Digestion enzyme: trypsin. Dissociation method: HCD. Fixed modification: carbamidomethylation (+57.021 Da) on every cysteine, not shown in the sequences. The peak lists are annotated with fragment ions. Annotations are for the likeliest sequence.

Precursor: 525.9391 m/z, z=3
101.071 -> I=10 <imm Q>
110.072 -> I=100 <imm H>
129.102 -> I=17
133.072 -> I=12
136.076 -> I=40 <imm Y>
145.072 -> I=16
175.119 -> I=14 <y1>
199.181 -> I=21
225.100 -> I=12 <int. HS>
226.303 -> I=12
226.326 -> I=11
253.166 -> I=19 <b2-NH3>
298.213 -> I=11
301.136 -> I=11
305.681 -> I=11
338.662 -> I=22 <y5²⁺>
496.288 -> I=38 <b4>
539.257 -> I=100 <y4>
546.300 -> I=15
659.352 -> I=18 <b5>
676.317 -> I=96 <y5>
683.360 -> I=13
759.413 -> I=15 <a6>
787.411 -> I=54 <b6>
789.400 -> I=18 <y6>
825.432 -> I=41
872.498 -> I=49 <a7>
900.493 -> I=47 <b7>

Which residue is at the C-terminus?
Arginine (R)

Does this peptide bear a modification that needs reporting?
No modifications to list.

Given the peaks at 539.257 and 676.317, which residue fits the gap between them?
It works out to 137.060, which fits histidine (H) (residue mass 137.059).

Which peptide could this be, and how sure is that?
1. LRPEYQLHSYNR	99%

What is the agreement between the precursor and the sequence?
Expected m/z 525.9391; deviation +0.1 ppm.

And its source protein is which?
FAST kinase domain-containing protein 5, mitochondrial (Fastkd5, Q7TMV3), residues 120 to 131 (other genes whose proteins hold it: 1).

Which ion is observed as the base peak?
At m/z 539.257 the ion is y4, which denotes the last 4 residues (SYNR), charge 1+.

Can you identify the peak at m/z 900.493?
The m/z 900.493 peak is b7, meaning the first 7 residues (LRPEYQL), charge 1+.